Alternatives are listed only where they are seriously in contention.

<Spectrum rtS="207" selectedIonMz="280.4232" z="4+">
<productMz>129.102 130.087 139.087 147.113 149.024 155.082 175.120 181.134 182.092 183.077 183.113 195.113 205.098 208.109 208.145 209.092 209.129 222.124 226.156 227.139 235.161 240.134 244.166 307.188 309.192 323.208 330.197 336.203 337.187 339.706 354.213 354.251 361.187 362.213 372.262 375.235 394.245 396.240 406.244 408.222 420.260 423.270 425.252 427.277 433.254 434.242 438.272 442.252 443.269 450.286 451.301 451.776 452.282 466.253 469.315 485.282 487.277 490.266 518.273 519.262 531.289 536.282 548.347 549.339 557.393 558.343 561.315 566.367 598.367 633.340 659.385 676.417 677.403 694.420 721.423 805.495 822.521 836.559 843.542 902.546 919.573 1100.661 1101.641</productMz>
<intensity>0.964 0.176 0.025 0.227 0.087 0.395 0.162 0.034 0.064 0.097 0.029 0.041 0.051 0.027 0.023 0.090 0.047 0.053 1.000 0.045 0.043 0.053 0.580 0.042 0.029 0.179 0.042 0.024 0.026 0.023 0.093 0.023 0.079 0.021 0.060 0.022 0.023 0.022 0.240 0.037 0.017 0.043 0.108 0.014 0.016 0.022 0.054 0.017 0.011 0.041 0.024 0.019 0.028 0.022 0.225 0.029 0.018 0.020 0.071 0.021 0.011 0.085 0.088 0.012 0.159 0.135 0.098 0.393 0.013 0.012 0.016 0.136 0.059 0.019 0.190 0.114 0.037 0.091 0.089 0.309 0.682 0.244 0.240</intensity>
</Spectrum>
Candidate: QAPKQPPKPK (99%)
Chemical formula: C51H87N15O13
Calculated mass: 1117.6608 Da
Mass error: +2.6 ppm
Share of listed intensity explained: 62%
Cleavages seen: 8 of 9
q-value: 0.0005
Neutral mass: 1117.664 Da
Residues whose order the peaks leave open: Q1-A2
Fragment matches: 226.156 -> y2-H2O+, 129.102 -> y1-H2O+, 919.573 -> y8+, 244.166 -> y2+, 566.367 -> y5+, 902.546 -> y8-NH3+, 147.113 -> y1+, 469.315 -> y4+, 323.208 -> internal PPK, 130.087 -> y1-NH3+, 676.417 -> internal PKQPPK, 805.495 -> y7-NH3+, 425.252 -> b4+, 183.077 -> b2-NH3+, 354.213 -> internal PKQ, 536.282 -> b5-NH3+, 182.092 -> b2-H2O+, 372.262 -> y3+, 677.403 -> y6-NH3+, 227.139 -> y2-NH3+, 235.161 -> y4++, 408.222 -> b4-NH3+, 822.521 -> y7+, 451.301 -> y4-H2O+, 354.251 -> y3-H2O+, 694.420 -> y6+, 451.776 -> y8-NH3++, 420.260 -> internal PPKP, 633.340 -> b6-NH3+, 549.339 -> y5-NH3+

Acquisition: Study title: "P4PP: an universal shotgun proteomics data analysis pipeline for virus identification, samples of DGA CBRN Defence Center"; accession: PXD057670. Sample conditions: strain: Vero; material: cell culture supernatant; extract: SP3 bead-based trypsin digest. The digesting enzyme was trypsin. Source instrument: Q Exactive.